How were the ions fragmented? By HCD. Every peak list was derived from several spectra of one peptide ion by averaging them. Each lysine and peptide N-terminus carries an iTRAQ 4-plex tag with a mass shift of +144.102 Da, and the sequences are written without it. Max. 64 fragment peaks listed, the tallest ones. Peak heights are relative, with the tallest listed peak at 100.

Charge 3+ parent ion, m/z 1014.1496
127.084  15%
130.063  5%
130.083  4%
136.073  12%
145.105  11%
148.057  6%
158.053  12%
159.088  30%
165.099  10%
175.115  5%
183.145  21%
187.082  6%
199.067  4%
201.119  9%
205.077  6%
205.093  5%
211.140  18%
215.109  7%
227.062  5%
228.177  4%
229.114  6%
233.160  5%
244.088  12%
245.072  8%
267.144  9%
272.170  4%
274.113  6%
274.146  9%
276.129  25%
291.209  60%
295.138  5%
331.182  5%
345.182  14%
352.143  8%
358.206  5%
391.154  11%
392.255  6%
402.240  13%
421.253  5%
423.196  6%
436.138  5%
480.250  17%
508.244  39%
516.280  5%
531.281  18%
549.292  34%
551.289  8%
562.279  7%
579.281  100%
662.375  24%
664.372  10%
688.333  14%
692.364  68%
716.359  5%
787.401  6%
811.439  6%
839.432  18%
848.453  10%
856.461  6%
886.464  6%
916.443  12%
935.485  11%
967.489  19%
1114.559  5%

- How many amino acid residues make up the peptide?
  22 amino acid residues.

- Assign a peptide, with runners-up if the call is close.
  #1 EAYALFQFFQDLDDEESWIEEK (0.99)

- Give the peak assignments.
  - 579.281: b_4
- 692.364: b_5
- 291.209: y_1
- 508.244: b_3
- 549.292: y_3
- 159.088: immonium W
- 276.129: int(FQ)
- 662.375: y_4
- 967.489: b_7
- 839.432: b_6
- 531.281: y_3-H2O
- 480.250: a_3
- 345.182: b_2
- 402.240: y_2-H2O
- 244.088: int(QD)
- 136.073: immonium Y
- 391.154: int(FQD)
- 935.485: y_6
- 145.105: cleaved tag
- 848.453: y_5
- 664.372: a_5
- 201.119: int(DL-CO)
- 274.146: b_1
- 267.144: int(FF-CO)
- 245.072: int(DE)
- 551.289: a_4
- 274.113: int(SW)
- 811.439: a_6
- 229.114: int(DL)
- 423.196: int(FQF)
- 295.138: int(FF)
- 1114.559: b_8
- 227.062: int(DE-H2O)

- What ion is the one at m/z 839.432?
  The identity of the m/z 839.432 peak is b_6: the first 6 residues (EAYALF), charge 1+.

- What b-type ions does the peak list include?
  b1, b2, b3, b4, b5, b6, b7 and b8.

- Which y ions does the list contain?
  y1, y3, y4, y5 and y6.